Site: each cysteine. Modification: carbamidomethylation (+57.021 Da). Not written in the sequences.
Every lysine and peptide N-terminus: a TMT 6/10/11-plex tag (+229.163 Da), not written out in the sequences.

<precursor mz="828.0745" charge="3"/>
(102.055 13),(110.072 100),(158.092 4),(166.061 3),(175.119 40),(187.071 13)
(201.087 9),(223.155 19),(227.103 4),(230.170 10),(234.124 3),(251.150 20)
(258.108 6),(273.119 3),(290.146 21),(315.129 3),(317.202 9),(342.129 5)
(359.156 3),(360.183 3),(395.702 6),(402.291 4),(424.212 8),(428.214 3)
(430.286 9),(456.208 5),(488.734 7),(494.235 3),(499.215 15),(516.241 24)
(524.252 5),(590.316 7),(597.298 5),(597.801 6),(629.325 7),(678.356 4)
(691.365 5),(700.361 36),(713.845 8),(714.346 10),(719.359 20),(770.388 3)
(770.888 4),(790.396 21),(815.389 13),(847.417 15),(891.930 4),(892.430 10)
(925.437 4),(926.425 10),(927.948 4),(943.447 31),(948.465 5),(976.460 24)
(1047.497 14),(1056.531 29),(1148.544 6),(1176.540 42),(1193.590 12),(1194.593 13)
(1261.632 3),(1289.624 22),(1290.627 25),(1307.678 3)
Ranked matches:
#1 SICEAGEAELHIQDALPEDR (confidence 99%)
Mods: only the fixed ones
Precursor mass error: +0.3 ppm
Source protein: Myosin light chain kinase, smooth muscle (Mylk, D3ZFU9)
Residues: 555-574
Protein's organism: Rattus norvegicus
Neutral mass: 2481.202 Da
Order not fixed by the main ion series: P17-E18
Annotation:
| m/z | ion |
|---|---|
| 110.072 | H immonium |
| 1176.540 | b_9 |
| 175.119 | y_1 |
| 700.361 | y_6 |
| 943.447 | y_8 |
| 1056.531 | y_9 |
| 1290.627 | b_10 13C |
| 516.241 | y_4 |
| 976.460 | b_7 |
| 1289.624 | b_10 |
| 290.146 | y_2 |
| 790.396 | b_5 |
| 251.150 | int LH |
| 719.359 | b_4 |
| 223.155 | int LH-CO |
| 847.417 | b_6 |
| 499.215 | y_4-NH3 |
| 1047.497 | b_8 |
| 815.389 | y_7 |
| 102.055 | E immonium |
| 1194.593 | y_10 13C |
| 187.071 | int GE |
| 1193.590 | y_10 |
| 230.170 | cleaved tag |
| 714.346 | b_11++ 13C |
| 926.425 | y_8-NH3 |
| 317.202 | b_1 |
| 430.286 | b_2 |
| 201.087 | int EA |
| 713.845 | b_11++ |
| 590.316 | b_3 |
| 629.325 | y_5 |
| 1148.544 | a_9 |
| 258.108 | int EAG |
| 597.801 | y_10++ 13C |
| 691.365 | a_4 |
| 948.465 | a_7 |
| 342.129 | int PED |
| 597.298 | y_10++ |
| 227.103 | int PE |
| 925.437 | y_8-H2O |
| 402.291 | a_2 |
| 891.930 | b_14++ |
| 158.092 | y_1-NH3 |
| 770.888 | b_12++ 13C |
| 494.235 | int HIQD |
| 273.119 | y_2-NH3 |
| 315.129 | int QDA |
| 1261.632 | a_10 |
| 428.214 | int IQDA |
| 770.388 | b_12++ |

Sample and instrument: The sample was taken from Rattus norvegicus. Enzyme: trypsin. Spectra were recorded on Q Exactive using HCD fragmentation.